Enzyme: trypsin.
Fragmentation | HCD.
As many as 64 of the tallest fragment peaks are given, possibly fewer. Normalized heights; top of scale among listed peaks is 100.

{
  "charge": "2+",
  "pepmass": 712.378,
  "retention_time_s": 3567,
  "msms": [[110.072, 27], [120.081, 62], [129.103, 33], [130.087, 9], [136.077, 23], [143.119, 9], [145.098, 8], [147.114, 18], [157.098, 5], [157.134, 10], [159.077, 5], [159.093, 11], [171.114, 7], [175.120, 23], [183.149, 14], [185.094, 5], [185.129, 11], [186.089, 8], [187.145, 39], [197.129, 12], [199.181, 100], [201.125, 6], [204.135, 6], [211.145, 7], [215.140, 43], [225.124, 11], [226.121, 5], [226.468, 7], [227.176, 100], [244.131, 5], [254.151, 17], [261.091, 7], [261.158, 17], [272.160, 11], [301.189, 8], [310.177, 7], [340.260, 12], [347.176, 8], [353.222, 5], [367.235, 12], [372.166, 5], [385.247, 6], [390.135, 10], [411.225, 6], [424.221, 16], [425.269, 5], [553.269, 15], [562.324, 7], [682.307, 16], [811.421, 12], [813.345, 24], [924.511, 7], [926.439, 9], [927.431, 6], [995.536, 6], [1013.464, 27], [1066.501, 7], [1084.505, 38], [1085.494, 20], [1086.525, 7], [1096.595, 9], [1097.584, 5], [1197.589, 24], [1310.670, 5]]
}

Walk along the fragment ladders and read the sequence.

Converting the precursor at m/z 712.378 (2+) to neutral mass gives 1422.741 Da.

Starting from water plus a proton (19.018), the y series reads from the C-terminus:
y1 147.114: +128.096 = K
y2 261.158: +114.044 = N
y3 424.221: +163.063 = Y
y4 553.269: +129.048 = E
y5 682.307: +129.038 = E
y6 813.345: +131.038 = M
y7 926.439: +113.094 = L/I
y8 1013.464: +87.025 = S
y9 1084.505: +71.041 = A
y10 1197.589: +113.084 = L/I
y11 1310.670: +113.081 = L/I
Intact peptide (MH+) less the final y ion: 113.08 = L/I

Start at 1.007 (a proton) and follow the b series from the N-terminus:
b2 227.176: +226.169 = maybe L/I + L/I
b3 340.260: +113.084 = L/I

We match the spectrum to ILIASIMEEYNK, calculated mass 1422.743 Da. The steps do not tell L from I, so the letters chosen there are not shown by the ladders.

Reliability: very high
Ion assignments:
mz,ion
129.103,y1-H2O
130.087,y1-NH3
136.077,Imm-Y
147.114,y1
157.134,IA-CO internal
159.077,AS internal
185.129,IA internal
199.181,a2
201.125,SI internal
227.176,b2
244.131,y2-NH3
254.151,IAS-H2O internal
261.091,ME internal
261.158,y2
272.160,IAS internal
340.260,b3
385.247,LIAS internal
390.135,MEE internal
424.221,y3
553.269,y4
682.307,y5
813.345,y6
926.439,y7
1013.464,y8
1066.501,y9-H2O
1084.505,y9
1197.589,y10
1310.670,y11